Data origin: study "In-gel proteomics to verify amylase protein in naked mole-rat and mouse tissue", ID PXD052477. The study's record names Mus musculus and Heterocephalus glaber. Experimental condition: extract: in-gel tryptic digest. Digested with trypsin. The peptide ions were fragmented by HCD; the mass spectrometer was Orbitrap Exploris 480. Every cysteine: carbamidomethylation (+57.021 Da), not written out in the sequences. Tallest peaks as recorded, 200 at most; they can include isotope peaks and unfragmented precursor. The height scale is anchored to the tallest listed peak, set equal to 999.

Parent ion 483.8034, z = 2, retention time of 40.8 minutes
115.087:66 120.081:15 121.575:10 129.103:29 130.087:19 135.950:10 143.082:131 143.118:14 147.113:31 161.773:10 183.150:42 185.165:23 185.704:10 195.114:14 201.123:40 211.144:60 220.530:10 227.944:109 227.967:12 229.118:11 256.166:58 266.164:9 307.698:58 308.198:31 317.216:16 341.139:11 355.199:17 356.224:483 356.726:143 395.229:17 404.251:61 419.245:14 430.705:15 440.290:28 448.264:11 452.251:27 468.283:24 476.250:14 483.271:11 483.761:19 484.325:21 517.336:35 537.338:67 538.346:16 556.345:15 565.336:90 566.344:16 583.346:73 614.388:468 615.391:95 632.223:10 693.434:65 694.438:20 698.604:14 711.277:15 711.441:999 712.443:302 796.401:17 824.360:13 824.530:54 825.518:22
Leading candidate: AALPPLSGLK (0.99)
Elemental formula: C45H79N11O12
Matched intensity: 84%
Backbone bonds with an ion: 7 of 9
Neutral mass: 965.592 Da
Stretches of unproven order: G8-L9
Matched peaks:
a2: 115.087
y1-H2O: 129.103
y1-NH3: 130.087
b2: 143.082
y1: 147.113
internal LP-CO: 183.150
internal PP: 195.114
internal LS: 201.123
internal LP: 211.144
b3: 256.166
y6++: 307.698
internal LPP: 308.198
y3: 317.216
internal PLSG: 355.199
y7++: 356.224
y7++ M+1: 356.726
internal PPLS: 395.229
y4: 404.251
internal PPLSG: 452.251
internal PLSGL: 468.283
y5: 517.336
internal PPLSGL: 565.336
internal PPLSGL M+1: 566.344
y6: 614.388
y6 M+1: 615.391
y7-H2O: 693.434
y7-H2O M+1: 694.438
y7: 711.441
y7 M+1: 712.443
y8: 824.530